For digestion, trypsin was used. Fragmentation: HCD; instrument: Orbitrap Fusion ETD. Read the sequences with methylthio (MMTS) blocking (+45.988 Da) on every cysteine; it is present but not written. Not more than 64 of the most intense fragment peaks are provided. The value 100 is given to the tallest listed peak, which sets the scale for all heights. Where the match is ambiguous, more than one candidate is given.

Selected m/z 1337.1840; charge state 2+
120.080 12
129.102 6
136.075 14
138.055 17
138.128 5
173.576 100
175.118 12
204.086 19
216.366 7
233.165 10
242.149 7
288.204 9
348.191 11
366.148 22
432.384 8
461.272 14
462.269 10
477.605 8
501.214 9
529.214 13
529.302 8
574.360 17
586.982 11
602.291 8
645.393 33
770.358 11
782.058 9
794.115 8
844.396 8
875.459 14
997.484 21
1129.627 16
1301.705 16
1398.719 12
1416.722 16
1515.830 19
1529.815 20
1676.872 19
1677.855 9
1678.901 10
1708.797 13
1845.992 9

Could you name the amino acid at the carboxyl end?
Residue: lysine (K).

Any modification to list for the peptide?
Nope.

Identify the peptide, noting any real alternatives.
MAYYLQNLFLDTAANDAIALLNSK
Certainty: almost certain
Competing matches: -

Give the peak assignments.
120.080: immonium F | 129.102: y1-H2O | 136.075: immonium Y | 242.149: internal LQ | 348.191: y3 | 366.148: b3 | 461.272: y4 | 501.214: a4 | 529.214: b4 | 574.360: y5 | 645.393: y6 | 770.358: b6 | 997.484: b8 | 1129.627: y11 | 1301.705: y13 | 1398.719: y14-H2O | 1416.722: y14 | 1529.815: y15 | 1676.872: y16

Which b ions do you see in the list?
b3, b4, b6 and b8.

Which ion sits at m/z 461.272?
The signal at m/z 461.272 corresponds to y4, namely the last 4 residues (LNSK), charge 1+.